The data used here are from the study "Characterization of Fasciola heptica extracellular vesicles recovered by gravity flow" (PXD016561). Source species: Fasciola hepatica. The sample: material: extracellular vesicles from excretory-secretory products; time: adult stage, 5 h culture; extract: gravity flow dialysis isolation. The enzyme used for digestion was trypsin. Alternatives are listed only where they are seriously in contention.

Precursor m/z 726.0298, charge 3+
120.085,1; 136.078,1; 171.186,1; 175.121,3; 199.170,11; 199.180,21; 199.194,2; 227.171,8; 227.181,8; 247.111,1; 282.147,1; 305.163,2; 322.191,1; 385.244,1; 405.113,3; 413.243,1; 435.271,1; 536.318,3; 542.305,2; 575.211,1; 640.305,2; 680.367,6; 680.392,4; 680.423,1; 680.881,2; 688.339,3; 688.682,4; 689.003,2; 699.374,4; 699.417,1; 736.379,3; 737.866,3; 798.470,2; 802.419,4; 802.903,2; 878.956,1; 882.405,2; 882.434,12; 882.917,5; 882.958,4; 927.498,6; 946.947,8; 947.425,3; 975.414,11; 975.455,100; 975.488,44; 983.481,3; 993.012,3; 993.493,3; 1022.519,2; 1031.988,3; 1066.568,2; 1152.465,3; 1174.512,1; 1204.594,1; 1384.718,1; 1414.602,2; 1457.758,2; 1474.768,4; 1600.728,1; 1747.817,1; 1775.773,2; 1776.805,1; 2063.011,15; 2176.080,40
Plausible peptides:
1. IIGEC(+57.02)EDLYREVYTIFR, 99%
Modified residues: carbamidomethylation on C5
Elemental formula: C98H150N24O30S
Theoretical neutral mass: 2175.0670 Da
Error: +0.2 ppm
Explained intensity: 63%
Cleavages seen: 14 of 16
Stretches of unproven order: L8-Y9, E11-V12
Peak assignments:
y(1) 175.121
y(2) 322.191
y(3) 435.271
y(4) 536.318
y(5) 699.374
y(7) 927.498
y(8)++ 542.305
y(10)++ 680.367
y(11) 1474.768
y(12)++ 802.419
y(13)++ 882.434
y(14)++ 946.947
y(15)++ 975.455
y(16) 2063.011
y(16)++ 1031.988
y(16)+++ 688.339
b(2) 227.171
b(4) 413.243
y(2)-NH3 305.163
y(8)-NH3 1066.568
y(11)-NH3 1457.758
a(2) 199.180
a(4) 385.244
prec 2176.080
Y immonium 136.078